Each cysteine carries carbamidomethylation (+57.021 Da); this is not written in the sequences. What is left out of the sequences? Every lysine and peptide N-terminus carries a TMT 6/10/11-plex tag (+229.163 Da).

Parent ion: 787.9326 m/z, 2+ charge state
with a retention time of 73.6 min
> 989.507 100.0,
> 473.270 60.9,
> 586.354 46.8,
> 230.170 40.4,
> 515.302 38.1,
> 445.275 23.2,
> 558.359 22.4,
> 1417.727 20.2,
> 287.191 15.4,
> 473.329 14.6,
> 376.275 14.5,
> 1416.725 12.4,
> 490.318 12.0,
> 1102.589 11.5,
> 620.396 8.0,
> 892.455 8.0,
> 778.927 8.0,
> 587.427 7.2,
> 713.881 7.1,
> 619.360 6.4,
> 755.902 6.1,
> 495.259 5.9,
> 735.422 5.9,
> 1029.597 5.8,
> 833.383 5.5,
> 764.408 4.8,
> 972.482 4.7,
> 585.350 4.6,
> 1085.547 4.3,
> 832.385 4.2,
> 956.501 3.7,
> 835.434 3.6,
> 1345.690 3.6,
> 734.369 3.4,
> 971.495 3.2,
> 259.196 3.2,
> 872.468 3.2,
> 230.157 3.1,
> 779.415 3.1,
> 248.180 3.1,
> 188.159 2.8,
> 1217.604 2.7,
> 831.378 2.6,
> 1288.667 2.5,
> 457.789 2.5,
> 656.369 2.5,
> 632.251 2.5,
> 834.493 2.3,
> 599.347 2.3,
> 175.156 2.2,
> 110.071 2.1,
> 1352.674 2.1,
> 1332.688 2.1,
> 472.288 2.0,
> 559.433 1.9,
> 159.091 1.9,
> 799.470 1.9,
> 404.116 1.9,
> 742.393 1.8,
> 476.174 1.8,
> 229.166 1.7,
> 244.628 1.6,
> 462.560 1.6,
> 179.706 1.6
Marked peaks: 159.091 is imm(W), 230.170 is tag ion, 259.196 is a1, 287.191 is b1, 376.275 is y1, 445.275 is a2, 473.270 is b2, 490.318 is y2, 495.259 is y7(2+), 558.359 is a3, 586.354 is b3, 619.360 is y3, 778.927 is parent-H2O(2+), 779.415 is parent-NH3(2+), 835.434 is y5, 892.455 is y6, 956.501 is b7, 971.495 is y7-H2O, 972.482 is y7-NH3, 989.507 is y7, 1085.547 is b8, 1102.589 is y8, 1288.667 is y9
Proposed peptides: {"GWIPGSEENK": "confident"}
Modified residues: only the fixed ones
Chemical formula: C65[13C]8H113N15[15N]2O21
Monoisotopic mass: 1573.8506 Da
Error: +0.0 ppm
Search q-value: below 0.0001
From protein: C2 domain-containing protein (MYOF, A0ABI7XJ63)
Residues: 1838-1847
Organism: Felis catus
Measured neutral mass: 1573.851 Da
Order not shown by the fragments: S6-E7

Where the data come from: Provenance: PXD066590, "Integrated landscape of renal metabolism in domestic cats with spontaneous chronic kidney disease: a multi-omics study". Taxonomy: Felis catus. Sample details: material: kidney cortex. The peptides come from proteins digested with trypsin. The instrument used was Orbitrap Fusion Lumos.